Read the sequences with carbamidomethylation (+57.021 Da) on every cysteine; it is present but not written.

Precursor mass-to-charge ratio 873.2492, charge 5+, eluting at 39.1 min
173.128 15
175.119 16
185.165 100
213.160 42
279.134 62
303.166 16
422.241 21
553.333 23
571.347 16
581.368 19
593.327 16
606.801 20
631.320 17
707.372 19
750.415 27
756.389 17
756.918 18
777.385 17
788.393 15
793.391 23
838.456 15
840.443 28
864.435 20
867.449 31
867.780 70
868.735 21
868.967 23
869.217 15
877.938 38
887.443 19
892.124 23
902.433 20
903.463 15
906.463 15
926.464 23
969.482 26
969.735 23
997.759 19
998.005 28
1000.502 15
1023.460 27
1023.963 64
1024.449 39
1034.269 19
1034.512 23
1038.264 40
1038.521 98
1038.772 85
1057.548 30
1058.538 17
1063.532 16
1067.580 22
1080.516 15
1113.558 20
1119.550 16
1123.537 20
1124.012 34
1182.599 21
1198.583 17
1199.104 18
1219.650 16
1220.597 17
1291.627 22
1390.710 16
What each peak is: 175.12 is y1 +R, 887.44 is y7, 1057.55 is y9 +GL, 593.33 is y10^2 +K, 877.94 is y15^2, 1113.56 is y20^2, 788.39 is y21^3 +H, 892.12 is y24^3 +PTL, 213.16 is b2 +LV, 185.17 is a2
Top candidate: LVYLLRPPVDSCSSTPTLHTAEAVPLEDDKGLMTTELHR, highly likely
Modifications: only the fixed ones
Cleavages seen: 9 of 38
Order not shown by the fragments: L1-V2, Y3-T15, P16-L18, T20-V24, P25-D29, G31-L32, M33-H38
Another precursor seems to contribute: AATIVATSEGSLWGLDR (2+, m/z 873.95): 903.46 is y8, 1119.55 is y10, 1220.60 is y11, 1291.63 is y12

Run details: Sample organism: Mustela nigripes. Sample conditions: material: semen (pooled by diet group); method: C18 nanoLC 60 min, Orbitrap Exploris 480, data-dependent acquisition. Protease for the digest: trypsin.